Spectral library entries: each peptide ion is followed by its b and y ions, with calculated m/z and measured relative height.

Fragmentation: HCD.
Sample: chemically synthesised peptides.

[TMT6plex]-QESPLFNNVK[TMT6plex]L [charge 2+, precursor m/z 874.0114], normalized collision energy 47
358.229 100 b1
487.271 90 b2
489.360 39 y2
574.303 60 b3
588.428 9 y3
671.356 7 b4
702.471 7 y4
784.440 27 b5
816.514 5 y5
931.509 10 b6
963.582 2 y6
1045.552 10 b7
1159.594 5 b8
1173.719 3 y8

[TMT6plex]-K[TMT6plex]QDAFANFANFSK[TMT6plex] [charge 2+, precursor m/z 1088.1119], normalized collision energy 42
376.276 40 y1
463.308 42 y2
560.332 13 b6 2+
587.428 44 b1
610.376 21 y3
617.353 24 b7 2+
690.887 5 b8 2+
715.487 16 b2
724.419 16 y4
726.406 3 b9 2+
795.456 14 y5
830.514 100 b3
901.551 23 b4
942.525 7 y6
1048.619 21 b5
1056.568 6 y7
1119.656 9 b6
1127.605 4 y8
1233.699 16 b7
1345.710 4 y10
1380.768 6 b8
1565.848 2 b10

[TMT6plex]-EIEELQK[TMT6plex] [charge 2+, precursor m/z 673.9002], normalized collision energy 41
359.213 100 b1
376.276 75 y1
472.297 28 b2
504.334 32 y2
601.339 50 b3
617.418 27 y3
730.382 76 b4
746.461 16 y4
843.466 32 b5
875.504 17 y5
971.525 17 b6
988.588 14 y6

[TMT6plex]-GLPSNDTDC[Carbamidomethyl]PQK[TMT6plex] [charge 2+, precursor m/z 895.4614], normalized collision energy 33
287.192 33 b1
376.276 28 y1
400.276 100 b2
497.328 3 b3
504.334 3 y2
584.361 7 b4
601.387 52 y3
695.827 17 y10 2+
698.403 6 b5
752.369 4 y11 2+
761.418 73 y4
813.430 32 b6
876.445 8 y5
914.478 2 b7
977.492 30 y6
1029.505 46 b8
1092.519 5 y7
1189.536 13 b9
1206.562 3 y8
1293.594 4 y9
1390.647 36 y10
1414.647 3 b11
1503.731 1 y11

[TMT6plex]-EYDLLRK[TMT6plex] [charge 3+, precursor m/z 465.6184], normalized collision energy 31
266.692 4 y2 2+
323.234 4 y3 2+
359.213 23 b1
376.276 43 y1
379.776 100 y4 2+
437.290 4 y5 2+

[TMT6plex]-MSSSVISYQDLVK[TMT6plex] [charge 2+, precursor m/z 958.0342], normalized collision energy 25
361.211 32 b1
376.276 100 y1
448.243 18 b2
475.344 28 y2
535.275 14 b3
588.428 93 y3
622.307 24 b4
703.455 17 y4
721.375 55 b5
831.514 25 y5
834.459 73 b6
921.491 27 b7
994.577 21 y6
1081.609 54 y7
1084.555 12 b8
1194.693 39 y8
1212.613 14 b9
1293.762 10 y9
1327.640 64 b10
1440.724 21 b11
1467.826 8 y11
1539.793 33 b12
1554.858 21 y12

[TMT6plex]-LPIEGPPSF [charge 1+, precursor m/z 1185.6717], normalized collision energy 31
253.118 2 y2
343.254 100 b1
350.171 13 y3
440.307 19 b2
447.224 94 y4
504.245 18 y5
553.391 37 b3
633.288 7 y6
682.434 87 b4
739.455 59 b5
746.372 2 y7
836.508 9 b6
843.425 54 y8
1020.593 6 b8

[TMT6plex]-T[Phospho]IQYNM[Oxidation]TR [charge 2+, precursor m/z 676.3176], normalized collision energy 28
175.119 38 y1
276.167 14 y2
411.184 100 b1
423.202 5 y3
524.268 11 b2
537.245 18 y4
652.327 42 b3
700.308 35 y5
815.390 17 b4
828.367 32 y6
929.433 12 b5
941.451 49 y7
1076.469 4 b6

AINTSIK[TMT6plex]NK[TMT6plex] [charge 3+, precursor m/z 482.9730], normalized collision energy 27
185.128 14 b2
299.171 4 b3
376.276 24 y1
400.219 5 b4
424.292 28 y3 2+
480.834 31 y4 2+
490.319 11 y2
524.350 46 y5 2+
574.874 38 y6 2+
631.895 100 y7 2+